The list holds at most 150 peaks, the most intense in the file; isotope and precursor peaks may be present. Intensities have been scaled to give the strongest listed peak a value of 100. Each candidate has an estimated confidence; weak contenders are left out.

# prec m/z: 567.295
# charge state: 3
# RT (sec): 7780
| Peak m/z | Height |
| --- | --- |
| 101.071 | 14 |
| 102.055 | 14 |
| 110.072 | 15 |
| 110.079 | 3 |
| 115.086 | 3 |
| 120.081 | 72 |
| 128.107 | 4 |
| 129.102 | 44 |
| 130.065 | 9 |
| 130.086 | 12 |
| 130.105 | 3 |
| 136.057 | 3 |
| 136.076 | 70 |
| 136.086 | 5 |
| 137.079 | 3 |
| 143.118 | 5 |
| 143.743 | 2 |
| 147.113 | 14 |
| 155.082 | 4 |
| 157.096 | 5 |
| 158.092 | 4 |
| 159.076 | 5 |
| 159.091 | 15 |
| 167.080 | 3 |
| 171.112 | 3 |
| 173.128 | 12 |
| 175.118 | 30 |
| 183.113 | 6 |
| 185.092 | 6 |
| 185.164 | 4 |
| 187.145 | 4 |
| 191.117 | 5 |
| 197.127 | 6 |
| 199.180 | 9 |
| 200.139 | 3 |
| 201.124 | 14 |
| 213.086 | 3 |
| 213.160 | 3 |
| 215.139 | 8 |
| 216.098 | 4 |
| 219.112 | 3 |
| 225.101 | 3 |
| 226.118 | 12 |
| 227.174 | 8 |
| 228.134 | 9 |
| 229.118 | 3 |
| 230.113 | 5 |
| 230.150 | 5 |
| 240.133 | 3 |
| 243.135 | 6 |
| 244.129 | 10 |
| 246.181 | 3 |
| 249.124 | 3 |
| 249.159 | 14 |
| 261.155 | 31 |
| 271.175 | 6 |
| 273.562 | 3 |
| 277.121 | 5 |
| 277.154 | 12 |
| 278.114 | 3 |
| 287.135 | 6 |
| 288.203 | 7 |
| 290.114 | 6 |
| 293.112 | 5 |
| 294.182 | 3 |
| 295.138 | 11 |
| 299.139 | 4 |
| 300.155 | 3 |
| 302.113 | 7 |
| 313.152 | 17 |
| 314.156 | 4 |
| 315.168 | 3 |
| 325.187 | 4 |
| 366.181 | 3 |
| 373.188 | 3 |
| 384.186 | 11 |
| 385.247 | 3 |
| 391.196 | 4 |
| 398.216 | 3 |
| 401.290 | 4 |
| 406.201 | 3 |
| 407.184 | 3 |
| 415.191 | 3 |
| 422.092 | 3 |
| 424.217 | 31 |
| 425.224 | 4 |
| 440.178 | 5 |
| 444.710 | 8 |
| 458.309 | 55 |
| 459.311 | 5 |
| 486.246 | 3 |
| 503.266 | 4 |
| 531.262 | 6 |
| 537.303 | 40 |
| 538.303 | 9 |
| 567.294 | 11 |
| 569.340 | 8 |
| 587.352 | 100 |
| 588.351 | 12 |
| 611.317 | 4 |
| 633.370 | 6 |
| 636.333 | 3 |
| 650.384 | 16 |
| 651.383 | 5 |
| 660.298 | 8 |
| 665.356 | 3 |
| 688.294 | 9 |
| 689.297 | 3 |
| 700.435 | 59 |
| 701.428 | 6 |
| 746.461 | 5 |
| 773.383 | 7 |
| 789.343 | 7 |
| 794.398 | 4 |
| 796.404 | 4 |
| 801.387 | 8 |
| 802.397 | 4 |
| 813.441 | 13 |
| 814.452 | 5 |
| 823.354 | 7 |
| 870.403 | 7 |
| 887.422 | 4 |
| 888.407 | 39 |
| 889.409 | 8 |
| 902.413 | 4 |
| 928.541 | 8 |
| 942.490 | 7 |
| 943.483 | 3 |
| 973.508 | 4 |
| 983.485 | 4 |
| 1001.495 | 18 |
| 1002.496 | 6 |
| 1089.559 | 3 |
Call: GGLPSQAFEYILYNK (99%)
Modified residues: none
Calculated monoisotopic mass: 1698.8617 Da
Cleavages seen: 10 of 14
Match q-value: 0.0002
Neutral mass: 1698.863 Da
Order not shown by the fragments: G1-L3, S5-A7
What each peak is:
101.07 imm(Q)
102.06 imm(E)
120.08 imm(F)
129.10 y1-H2O
130.09 y1-NH3
130.11 y1-H2O M+1
136.08 imm(Y)
137.08 imm(Y) M+1
147.11 y1
200.14 a3
228.13 b3
244.13 y2-NH3
261.16 y2
287.14 int(SQA)
295.14 int(PSQ-H2O)
313.15 int(PSQ)
314.16 int(PSQ) M+1
325.19 b4
384.19 int(PSQA)
391.20 int(LYN)
424.22 y3
425.22 y3 M+1
440.18 int(FEY)
537.30 y4
538.30 y4 M+1
567.29 precursor+++
611.32 b7
650.38 y5
651.38 y5 M+1
660.30 int(PSQAFE)
813.44 y6
870.40 b9-NH3
887.42 b9
942.49 y7
1089.56 y8
Another precursor seems to contribute: VTKEEWDIIEGLIR, charge 3, m/z 567.65; its peaks: y1 175.12, b2 201.12, y2 288.20, y4 458.31, y5 587.35, y6 700.44, b6 773.38, b7 888.41, y8 928.54, b8 1001.50

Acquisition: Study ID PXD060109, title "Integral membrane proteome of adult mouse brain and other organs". Sample origin: Mus musculus. Conditions of this sample: genotype: wild type; material: lung; extract: integral membrane fraction (carbonate-extracted); time: adult. Proteins were digested with trypsin.